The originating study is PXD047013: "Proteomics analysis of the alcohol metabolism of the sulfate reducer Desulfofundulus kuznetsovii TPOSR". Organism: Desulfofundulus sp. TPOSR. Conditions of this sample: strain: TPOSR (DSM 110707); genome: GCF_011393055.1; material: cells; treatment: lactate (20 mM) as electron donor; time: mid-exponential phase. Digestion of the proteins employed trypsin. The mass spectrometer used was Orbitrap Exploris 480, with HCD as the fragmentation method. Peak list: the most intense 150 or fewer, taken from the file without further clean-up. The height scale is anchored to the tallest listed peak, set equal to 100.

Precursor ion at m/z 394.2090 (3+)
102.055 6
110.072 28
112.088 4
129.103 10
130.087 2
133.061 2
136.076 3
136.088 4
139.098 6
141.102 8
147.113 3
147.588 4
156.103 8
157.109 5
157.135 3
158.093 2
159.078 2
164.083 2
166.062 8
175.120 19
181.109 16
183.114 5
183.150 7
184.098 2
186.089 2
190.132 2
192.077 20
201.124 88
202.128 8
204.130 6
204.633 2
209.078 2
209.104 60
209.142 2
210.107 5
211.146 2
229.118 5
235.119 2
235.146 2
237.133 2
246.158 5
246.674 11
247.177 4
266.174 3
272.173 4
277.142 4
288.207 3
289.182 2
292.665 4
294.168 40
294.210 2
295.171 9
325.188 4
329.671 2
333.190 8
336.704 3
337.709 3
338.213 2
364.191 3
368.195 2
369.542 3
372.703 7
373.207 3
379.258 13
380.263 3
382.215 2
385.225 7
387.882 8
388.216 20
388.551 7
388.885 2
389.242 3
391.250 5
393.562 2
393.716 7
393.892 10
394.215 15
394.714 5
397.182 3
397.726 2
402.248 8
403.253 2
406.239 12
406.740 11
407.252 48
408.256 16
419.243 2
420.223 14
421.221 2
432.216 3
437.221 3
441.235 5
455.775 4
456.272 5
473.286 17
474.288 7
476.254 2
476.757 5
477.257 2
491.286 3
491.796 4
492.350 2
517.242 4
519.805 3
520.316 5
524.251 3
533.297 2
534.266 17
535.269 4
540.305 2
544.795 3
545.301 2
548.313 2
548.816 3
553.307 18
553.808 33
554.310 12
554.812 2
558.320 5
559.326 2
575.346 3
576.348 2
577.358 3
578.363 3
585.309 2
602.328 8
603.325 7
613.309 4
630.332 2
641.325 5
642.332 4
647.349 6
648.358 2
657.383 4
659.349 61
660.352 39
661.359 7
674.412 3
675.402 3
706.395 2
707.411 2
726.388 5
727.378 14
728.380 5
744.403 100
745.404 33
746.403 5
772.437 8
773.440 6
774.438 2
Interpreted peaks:
mz,ion
175.120,y_1 +R
246.158,y_2 +A
333.190,y_3 +S
420.223,y_4 +S
744.403,y_7 +PIN
372.703,y_7²⁺
441.235,y_8²⁺ +H
476.757,y_9²⁺ +A
533.297,y_10²⁺ +I
229.118,b_2 +DI
437.221,b_4 +AH
534.266,b_5 +P
647.349,b_6 +I
157.109,y_1-H2O
158.093,y_1-NH3
517.242,y_5-NH3
630.332,y_6-NH3
726.388,y_7-H2O
727.378,y_7-NH3
364.191,y_7-NH3²⁺
201.124,a_2
325.188,PIN internal
419.243,IAHP internal
110.072,immonium H
112.088,immonium R-NH3
202.128,a_2+i
373.207,y_7²⁺+i
477.257,y_9²⁺+i
535.269,b_5+i
648.358,b_6+i
728.380,y_7-NH3+i
745.404,y_7+i
746.403,y_7+2i
Call: DIAHPINSSAR (0.99)
Molecular formula: C49H81N17O17 | Calculated monoisotopic mass: 1179.5996 Da | Explained intensity: 33% | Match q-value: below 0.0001 | From protein: Putative septation protein SpoVG (spoVG, A0A1M6CUM7) | Location: 59-69 | Neutral mass: 1179.605 Da | Residues whose order the peaks leave open: none